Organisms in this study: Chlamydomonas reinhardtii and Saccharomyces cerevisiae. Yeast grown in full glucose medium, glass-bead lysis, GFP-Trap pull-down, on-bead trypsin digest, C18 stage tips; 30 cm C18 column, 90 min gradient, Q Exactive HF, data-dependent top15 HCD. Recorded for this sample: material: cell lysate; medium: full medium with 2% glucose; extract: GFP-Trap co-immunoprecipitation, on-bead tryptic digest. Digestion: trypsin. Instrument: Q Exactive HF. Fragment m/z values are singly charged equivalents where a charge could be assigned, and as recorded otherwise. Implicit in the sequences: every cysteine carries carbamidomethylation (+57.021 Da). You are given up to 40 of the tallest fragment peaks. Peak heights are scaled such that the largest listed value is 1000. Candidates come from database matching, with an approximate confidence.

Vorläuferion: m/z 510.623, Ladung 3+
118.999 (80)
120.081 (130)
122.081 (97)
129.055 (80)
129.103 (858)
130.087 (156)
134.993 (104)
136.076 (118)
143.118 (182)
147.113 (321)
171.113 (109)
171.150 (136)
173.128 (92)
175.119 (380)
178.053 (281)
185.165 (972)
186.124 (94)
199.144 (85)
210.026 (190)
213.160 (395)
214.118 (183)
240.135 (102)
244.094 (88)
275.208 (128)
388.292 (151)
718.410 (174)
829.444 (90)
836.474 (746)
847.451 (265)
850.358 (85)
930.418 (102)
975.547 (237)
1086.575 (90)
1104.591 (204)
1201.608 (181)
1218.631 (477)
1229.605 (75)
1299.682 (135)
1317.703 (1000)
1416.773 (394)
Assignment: IVVNEKESQDLKK (confidence 0.99)
Modifications: none | Matched intensity: 70% | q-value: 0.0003 | Organism: Saccharomyces cerevisiae | Measured neutral mass: 1528.847 Da | Stretches of unproven order: S8-D10
Interpreted peaks:
  147.11 y1
  275.21 y2
  388.29 y3
  718.41 y6
  847.45 y7
  975.55 y8
  1104.59 y9
  1218.63 y10
  1317.70 y11
  1416.77 y12
  213.16 b2
  129.10 y1-H2O
  130.09 y1-NH3
  829.44 y7-H2O
  1086.58 y9-H2O
  1201.61 y10-NH3
  1299.68 y11-H2O
  185.17 a2
  171.15 VV-CO internal
  186.12 VN-CO internal
  199.14 VV internal
  214.12 VN internal
  244.09 NE internal